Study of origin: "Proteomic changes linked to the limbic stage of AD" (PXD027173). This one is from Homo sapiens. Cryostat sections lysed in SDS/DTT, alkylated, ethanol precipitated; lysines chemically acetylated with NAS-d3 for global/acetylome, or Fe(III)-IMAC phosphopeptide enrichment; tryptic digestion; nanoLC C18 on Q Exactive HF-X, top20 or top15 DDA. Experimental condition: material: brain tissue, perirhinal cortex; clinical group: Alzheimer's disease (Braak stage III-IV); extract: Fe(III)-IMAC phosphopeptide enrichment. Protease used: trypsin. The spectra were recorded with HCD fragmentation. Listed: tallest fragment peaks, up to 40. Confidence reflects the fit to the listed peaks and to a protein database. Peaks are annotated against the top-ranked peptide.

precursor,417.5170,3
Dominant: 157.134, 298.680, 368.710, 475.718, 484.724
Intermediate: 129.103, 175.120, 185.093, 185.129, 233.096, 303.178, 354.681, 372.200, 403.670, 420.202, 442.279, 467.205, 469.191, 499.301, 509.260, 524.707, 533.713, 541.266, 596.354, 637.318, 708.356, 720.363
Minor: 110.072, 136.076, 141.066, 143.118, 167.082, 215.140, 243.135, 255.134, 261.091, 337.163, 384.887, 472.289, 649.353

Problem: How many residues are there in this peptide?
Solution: Peptide length = 10 residues.

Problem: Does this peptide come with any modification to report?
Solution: Yes, report phosphorylation on S8.

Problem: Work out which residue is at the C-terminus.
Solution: Residue: arginine (R).

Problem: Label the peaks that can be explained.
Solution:
110.072,imm H
157.134,a2
175.120,y1
185.129,b2
215.140,int(LE-CO)
233.096,int(EM-CO)
243.135,int(LE)
255.134,y4-H3PO4^2
261.091,int(EM)
303.178,y2
337.163,int(AQH)
354.681,y6-H3PO4^2
372.200,y3-H3PO4
403.670,y6^2
420.202,y7-H3PO4^2
469.191,y7^2
484.724,y8-H3PO4^2
509.260,y4-H3PO4
524.707,y8-H2O^2
533.713,y8^2
541.266,y9-H3PO4^2
637.318,y5-H3PO4
708.356,y6-H3PO4

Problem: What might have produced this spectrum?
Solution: ALEMAQHS(ph)QR
How sure: high
Competing matches: n/a

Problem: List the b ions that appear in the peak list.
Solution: b2.